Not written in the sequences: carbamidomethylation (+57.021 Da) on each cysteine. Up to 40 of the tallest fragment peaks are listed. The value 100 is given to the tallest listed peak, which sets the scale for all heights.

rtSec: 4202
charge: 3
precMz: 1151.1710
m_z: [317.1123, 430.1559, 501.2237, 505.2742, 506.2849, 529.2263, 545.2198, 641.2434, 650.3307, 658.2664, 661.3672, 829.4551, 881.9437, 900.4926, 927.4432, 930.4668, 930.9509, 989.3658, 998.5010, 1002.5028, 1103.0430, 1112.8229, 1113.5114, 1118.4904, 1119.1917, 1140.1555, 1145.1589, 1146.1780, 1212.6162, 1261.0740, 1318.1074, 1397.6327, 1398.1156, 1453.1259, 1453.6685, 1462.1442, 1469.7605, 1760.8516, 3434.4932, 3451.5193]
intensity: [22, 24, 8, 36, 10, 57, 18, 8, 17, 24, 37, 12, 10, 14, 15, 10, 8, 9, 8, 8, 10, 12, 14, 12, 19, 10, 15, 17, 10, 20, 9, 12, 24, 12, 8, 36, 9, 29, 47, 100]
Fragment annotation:
- 317.11: internal-SDN
- 430.16: b4+
- 505.27: y4+
- 529.23: b5+
- 641.24: b6-NH3+
- 650.33: y11++
- 658.27: b6+
- 661.37: y5+
- 829.46: y7-H3PO4+
- 900.49: y8-H3PO4+
- 927.44: y7+
- 930.47: y17++
- 989.37: b9+
- 998.50: y8+
- 1002.50: y19++
- 1103.04: y21++
- 1118.49: parent-H3PO4+++
- 1145.16: parent-H2O+++
- 1212.62: y10+
- 1397.63: y27++
- 1453.13: y28-H2O++
- 1462.14: y28++
- 1469.76: y13+
- 1760.85: y16+
- 3451.52: parent+
Sequence: (ac)-ASDNVECNGSNGSNGSVGSM(ox)GLSTLAS(ph)VRPNFK 0.90
Modifications: acetylation on the N-terminus, oxidation on M20 and phosphorylation on S27
Precursor mass error: +2.7 ppm
Explained intensity: 70%
Backbone bonds with an ion: 15 of 32
Neutral mass: 3450.491 Da

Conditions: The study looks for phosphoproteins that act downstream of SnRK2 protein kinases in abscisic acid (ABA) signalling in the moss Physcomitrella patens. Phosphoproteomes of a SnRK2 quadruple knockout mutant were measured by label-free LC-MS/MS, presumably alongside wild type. Sample details: organism: Physcomitrella patens. The peptides come from proteins digested with trypsin. Instrument: TripleTOF 5600.